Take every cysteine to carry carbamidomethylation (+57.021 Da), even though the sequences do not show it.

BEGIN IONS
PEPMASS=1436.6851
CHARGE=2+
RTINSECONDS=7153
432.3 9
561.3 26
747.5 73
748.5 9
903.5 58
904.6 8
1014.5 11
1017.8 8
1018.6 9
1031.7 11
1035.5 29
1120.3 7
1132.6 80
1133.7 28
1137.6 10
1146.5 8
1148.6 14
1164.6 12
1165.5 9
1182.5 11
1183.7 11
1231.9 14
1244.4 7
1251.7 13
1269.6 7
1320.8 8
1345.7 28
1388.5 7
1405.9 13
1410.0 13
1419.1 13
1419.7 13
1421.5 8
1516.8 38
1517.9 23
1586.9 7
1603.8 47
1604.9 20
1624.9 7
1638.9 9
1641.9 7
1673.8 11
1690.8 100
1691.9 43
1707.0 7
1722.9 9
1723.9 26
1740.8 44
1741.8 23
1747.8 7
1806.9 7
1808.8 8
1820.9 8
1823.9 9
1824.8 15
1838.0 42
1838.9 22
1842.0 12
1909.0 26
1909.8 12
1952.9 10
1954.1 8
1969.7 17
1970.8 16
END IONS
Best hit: none found
Measured neutral mass: 2871.356 Da

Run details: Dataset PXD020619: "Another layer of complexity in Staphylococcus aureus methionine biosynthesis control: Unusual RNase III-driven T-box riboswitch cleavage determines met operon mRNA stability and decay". The sample comes from Staphylococcus aureus subsp. aureus str. Newman. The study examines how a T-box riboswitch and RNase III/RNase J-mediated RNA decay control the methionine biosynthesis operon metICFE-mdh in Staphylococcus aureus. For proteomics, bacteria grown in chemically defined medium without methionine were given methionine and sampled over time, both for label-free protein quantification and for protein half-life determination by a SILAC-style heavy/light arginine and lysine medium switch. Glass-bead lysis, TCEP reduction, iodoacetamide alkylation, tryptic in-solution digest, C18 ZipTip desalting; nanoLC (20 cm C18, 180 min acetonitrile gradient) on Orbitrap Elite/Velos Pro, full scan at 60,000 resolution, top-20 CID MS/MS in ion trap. Sample conditions: strain: Newman; material: cells; medium: chemically defined medium without methionine; treatment: methionine addition after methionine deprivation; dose: 10 mM methionine; time: 60 min after methionine addition; method: Orbitrap Elite, label-free. The sample was digested using trypsin. Fragmentation method: CID. Low-resolution MS/MS; allow 0.5 m/z on fragment masses.